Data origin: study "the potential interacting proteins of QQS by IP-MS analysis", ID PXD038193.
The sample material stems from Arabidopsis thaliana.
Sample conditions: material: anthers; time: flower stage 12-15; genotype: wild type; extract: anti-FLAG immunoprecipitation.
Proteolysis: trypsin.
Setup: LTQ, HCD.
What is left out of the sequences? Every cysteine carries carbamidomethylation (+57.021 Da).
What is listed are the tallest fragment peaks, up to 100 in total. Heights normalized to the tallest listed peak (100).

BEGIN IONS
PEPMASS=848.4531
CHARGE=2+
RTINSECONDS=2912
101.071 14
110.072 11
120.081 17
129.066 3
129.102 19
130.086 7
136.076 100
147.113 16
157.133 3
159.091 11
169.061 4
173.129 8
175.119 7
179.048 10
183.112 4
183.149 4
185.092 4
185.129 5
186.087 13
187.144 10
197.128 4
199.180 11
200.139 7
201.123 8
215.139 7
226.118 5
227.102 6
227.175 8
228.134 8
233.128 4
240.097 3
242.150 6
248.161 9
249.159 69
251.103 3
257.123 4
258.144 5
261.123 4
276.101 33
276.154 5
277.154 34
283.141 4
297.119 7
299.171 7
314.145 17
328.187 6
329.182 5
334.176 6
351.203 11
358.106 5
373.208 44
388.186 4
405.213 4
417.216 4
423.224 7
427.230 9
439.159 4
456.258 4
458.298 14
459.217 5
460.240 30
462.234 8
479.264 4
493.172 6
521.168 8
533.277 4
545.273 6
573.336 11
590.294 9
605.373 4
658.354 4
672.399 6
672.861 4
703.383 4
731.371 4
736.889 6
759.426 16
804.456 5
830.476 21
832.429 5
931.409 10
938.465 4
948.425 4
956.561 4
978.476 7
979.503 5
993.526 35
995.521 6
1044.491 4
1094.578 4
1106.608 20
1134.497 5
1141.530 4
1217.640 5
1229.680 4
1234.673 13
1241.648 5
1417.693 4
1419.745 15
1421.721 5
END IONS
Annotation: 147.113 y(1) +K, 276.154 y(2) +E, 373.208 y(3) +P, 460.240 y(4) +S, 672.399 y(6) +VL, 759.426 y(7) +S, 993.526 y(9) +YA, 1106.608 y(10) +L, 1234.673 y(11) +Q, 1419.745 y(13) +GQ, 277.154 b(2) +YL, 334.176 b(3) +G, 462.234 b(4) +Q, 590.294 b(5) +Q, 703.383 b(6) +L, 129.102 y(1)-18, 130.086 y(1)-17, 258.144 y(2)-18, 1217.640 y(11)-17, 672.861 y(12)-18^2, 249.159 a(2), 173.129 int(LS-28), 183.112 int(LS-18), 185.092 int(SP), 186.087 int(GQ), 201.123 int(LS), 227.102 int(PE), 242.150 int(QL), 257.123 int(QQ), 299.171 int(LGQ), 314.145 int(GQQ), 405.213 int(QLY), 427.230 int(LGQQ), 101.071 Imm-Q, 136.076 Imm-Y
Putative IDs:
  YLGQQLYASVLSPEK	0.99
Chemical formula: C78H122N18O24; Monoisotopic mass: 1694.8879 Da; Precursor mass error: +2.2 ppm; Intensity explained: 57%; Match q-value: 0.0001